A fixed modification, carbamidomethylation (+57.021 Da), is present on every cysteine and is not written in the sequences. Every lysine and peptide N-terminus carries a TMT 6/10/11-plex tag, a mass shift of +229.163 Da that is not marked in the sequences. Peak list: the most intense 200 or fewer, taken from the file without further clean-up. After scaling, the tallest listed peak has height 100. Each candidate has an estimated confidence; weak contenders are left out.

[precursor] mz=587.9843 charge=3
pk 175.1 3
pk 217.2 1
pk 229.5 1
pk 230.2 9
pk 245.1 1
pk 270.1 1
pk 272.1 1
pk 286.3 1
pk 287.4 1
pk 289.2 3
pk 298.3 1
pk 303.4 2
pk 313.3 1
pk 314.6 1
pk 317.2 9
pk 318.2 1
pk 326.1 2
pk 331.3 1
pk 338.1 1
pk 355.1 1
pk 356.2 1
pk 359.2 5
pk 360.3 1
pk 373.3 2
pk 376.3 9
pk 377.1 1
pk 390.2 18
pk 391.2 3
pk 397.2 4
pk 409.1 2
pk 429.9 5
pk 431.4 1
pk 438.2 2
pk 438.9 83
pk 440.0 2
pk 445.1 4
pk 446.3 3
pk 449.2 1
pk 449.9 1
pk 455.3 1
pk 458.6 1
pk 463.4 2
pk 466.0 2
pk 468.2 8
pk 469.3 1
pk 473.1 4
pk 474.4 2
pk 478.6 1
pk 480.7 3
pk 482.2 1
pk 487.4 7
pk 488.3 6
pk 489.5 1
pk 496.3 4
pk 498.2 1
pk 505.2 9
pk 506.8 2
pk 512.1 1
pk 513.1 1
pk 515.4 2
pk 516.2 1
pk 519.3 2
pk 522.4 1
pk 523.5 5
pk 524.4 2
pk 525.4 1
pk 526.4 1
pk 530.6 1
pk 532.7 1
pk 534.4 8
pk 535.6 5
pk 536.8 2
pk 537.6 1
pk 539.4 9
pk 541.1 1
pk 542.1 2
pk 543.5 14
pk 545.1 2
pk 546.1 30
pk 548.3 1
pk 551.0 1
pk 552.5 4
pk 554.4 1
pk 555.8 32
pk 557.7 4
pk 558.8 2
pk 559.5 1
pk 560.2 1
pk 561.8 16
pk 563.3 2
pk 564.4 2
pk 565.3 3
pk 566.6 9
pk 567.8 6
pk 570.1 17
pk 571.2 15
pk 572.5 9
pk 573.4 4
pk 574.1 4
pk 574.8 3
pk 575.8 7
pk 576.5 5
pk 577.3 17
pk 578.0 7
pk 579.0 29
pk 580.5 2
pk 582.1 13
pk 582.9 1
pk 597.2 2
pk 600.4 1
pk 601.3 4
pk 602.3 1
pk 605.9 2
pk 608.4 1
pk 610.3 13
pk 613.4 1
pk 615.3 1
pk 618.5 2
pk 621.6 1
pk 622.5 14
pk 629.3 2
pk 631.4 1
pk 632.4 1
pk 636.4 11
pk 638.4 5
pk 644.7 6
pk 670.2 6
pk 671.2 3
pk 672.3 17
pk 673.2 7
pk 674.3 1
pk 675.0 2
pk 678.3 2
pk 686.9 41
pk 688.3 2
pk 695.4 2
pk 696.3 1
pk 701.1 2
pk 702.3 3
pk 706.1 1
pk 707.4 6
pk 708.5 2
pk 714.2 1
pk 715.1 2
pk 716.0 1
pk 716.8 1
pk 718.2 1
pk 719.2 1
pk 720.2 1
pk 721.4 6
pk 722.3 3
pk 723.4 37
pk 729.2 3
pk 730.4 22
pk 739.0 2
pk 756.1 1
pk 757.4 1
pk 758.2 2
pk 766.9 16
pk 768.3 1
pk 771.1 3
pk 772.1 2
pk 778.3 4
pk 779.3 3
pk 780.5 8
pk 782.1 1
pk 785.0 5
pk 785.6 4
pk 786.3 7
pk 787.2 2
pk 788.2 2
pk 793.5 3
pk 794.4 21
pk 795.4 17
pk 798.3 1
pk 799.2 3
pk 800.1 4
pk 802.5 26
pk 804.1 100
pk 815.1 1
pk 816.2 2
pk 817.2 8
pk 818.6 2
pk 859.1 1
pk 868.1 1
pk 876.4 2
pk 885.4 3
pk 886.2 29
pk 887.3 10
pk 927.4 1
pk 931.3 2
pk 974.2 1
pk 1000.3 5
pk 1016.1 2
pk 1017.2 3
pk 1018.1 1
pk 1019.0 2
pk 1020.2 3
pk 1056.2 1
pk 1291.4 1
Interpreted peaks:
y(1) +R 175.1
y(3) +SQ 390.2
y(5) +KE 876.4
y(5)++ 438.9
y(6)++ +D 496.3
y(7)++ +V 546.1
y(8)++ +E 610.3
y(10)++ +PE 723.4
b(1) +S 317.2
b(3) +PE 543.5
b(4) +E 672.3
b(6) +VD 886.2
b(7)++ +K 622.5
b(8)++ +E 686.9
b(9)++ +S 730.4
b(10)++ +Q 794.4
a(1) 289.2
a(3) 515.4
parent-H2O+++ 582.1
y(3) isotope 391.2
b(4) isotope 673.2
b(6) isotope 887.3
Peptide: SPEEVDKESQR, 0.99
Modifications: only the fixed ones
Theoretical neutral mass: 1760.9310 Da
Error: +0.0 ppm
Bonds covered: 9 of 10
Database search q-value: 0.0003
Protein: Nestin (NES, P48681)
Position in protein: 905-915
Neutral mass: 1760.931 Da

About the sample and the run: Sample source (organism): Homo sapiens. Experimental condition: run type: fraction series; material: hiPSC-derived pancreatic endocrine cells and adult pancreatic islets (mixed in TMT pool); extract: basic pH reversed-phase peptide fraction. The protease used was trypsin. Mass spectrometer: Orbitrap Fusion. Fragmentation method: CID. Low-resolution MS/MS; allow 0.5 m/z on fragment masses.